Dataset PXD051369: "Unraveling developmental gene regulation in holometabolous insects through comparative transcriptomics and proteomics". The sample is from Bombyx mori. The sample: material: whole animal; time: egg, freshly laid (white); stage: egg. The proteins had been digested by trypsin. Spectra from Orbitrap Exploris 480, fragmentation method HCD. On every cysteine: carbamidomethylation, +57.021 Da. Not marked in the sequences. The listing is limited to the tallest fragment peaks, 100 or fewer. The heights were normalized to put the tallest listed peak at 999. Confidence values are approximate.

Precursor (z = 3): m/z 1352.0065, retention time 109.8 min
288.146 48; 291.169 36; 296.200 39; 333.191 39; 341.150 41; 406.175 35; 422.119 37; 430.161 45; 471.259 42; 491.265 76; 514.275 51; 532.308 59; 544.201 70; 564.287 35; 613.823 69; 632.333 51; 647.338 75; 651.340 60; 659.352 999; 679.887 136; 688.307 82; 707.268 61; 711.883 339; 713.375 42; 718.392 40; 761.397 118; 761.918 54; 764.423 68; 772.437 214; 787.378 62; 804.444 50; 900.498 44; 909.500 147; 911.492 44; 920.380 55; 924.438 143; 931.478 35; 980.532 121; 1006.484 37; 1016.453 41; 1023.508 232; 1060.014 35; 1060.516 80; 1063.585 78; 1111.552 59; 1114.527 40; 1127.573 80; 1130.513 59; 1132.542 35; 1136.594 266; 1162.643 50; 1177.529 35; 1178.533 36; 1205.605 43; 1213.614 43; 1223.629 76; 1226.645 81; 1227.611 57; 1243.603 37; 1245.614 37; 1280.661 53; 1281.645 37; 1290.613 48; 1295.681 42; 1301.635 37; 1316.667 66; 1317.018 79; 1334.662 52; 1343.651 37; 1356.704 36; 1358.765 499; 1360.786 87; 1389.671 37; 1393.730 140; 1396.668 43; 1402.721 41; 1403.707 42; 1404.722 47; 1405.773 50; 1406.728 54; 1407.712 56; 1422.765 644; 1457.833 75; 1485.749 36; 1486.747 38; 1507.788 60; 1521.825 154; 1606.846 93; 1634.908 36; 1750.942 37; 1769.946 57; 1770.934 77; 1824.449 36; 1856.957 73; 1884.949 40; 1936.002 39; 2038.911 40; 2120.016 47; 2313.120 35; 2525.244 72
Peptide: H(+15.99)VCNNLNYVISGINVYNQDADIVPVVM(+15.99)AHLPAGTSAR
Probability: 30%
Precursor neutral mass: 4052.998 Da
Fragment ions:
296.200  int VPV
333.191  y3
406.175  int YNQ
430.161  int QDAD
491.265  y5
514.275  int PVVM(+15.99)A
564.287  y11 2+
613.823  y12 2+
659.352  y7
679.887  y14-CH4SO 2+
711.883  y14 2+
772.437  y8
909.500  y9
980.532  y10
1060.014  b18 2+
1060.516  b18 2+ iso1
1127.573  y11
1130.513  b9
1162.643  y12-CH4SO
1226.645  y12
1243.603  b10
1358.765  y14-CH4SO
1422.765  y14
1457.833  y15-CH4SO
1521.825  y15
1634.908  y16
1936.002  y19